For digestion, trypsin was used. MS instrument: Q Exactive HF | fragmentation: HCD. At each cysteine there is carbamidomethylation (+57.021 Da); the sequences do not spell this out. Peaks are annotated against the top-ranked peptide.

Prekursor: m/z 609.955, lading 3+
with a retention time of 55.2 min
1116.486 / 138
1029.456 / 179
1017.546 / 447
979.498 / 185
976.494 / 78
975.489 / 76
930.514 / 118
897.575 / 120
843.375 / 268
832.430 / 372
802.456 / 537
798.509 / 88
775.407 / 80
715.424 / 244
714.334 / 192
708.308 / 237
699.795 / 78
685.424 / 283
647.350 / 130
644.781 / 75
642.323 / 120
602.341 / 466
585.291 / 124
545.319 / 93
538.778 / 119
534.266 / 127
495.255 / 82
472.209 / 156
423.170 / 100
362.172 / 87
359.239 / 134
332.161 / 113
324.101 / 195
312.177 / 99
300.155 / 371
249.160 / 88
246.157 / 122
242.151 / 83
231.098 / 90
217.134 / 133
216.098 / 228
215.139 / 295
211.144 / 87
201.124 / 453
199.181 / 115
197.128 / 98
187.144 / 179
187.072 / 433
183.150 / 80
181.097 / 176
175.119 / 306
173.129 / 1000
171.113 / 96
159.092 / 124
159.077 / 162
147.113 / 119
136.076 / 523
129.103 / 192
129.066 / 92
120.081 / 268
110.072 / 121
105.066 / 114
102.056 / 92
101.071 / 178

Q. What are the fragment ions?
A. y1 +R 175.119, y2 +H 312.177, y3 +C 472.209, y4 +L 585.291, y5 +E 714.334, y6 +E 843.375, y7 +W 1029.456, y8 +S 1116.486, y12(2+) 708.308, b2 +DA 187.072, b3 +L 300.155, y12-NH3(2+) 699.795, a2 159.077, internal LGA 242.151, Imm-E 102.056, Imm-H 110.072, Imm-W 159.092

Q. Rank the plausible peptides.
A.
1. DALLGAGNSWEELCHR (secure, 99%)

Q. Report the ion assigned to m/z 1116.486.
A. The peak at m/z 1116.486 belongs to y8, i.e. the last 8 residues (SWEELCHR), charge 1+.

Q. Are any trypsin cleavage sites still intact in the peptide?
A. No.